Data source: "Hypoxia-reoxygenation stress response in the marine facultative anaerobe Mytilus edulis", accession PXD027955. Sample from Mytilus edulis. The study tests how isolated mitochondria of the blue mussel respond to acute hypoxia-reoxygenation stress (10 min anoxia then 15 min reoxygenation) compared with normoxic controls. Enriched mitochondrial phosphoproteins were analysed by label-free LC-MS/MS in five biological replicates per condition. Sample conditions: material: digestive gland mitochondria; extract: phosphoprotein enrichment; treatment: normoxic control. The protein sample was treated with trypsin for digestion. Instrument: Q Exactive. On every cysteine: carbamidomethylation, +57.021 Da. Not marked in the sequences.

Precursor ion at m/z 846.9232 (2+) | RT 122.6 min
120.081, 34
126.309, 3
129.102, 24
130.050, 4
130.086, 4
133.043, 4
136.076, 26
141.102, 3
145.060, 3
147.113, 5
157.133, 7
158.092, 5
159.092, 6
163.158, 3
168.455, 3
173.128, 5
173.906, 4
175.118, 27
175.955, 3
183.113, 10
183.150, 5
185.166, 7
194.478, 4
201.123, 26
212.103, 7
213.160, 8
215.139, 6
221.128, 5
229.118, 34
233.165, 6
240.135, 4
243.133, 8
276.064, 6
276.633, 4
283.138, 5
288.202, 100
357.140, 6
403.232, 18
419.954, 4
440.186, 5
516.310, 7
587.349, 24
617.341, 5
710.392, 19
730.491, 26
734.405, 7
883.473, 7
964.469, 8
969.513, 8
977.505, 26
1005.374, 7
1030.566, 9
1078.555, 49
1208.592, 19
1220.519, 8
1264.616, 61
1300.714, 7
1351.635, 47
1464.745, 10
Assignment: LDLSGETENFALDIR
Est. probability: 0.99
Mods: none; Theoretical neutral mass: 1691.8366 Da; Precursor error: -2.8 ppm; Intensity explained: 59%; Backbone bonds with an ion: 10 of 14; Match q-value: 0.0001; Source protein: HUGT (MEDL_42538, A0A8S3T7P7); Position in protein: 395-409; Protein's organism: Mytilus edulis
Ion assignments: imm. F (120.081); internal SG (145.060); y1-NH3 (158.092); y1 (175.118); a2 (201.123); b2 (229.118); y2 (288.202); y3 (403.232); y4 (516.310); y5 (587.349); y8 (977.505); y9 (1078.555); y11 (1264.616); y12 (1351.635); y13 (1464.745)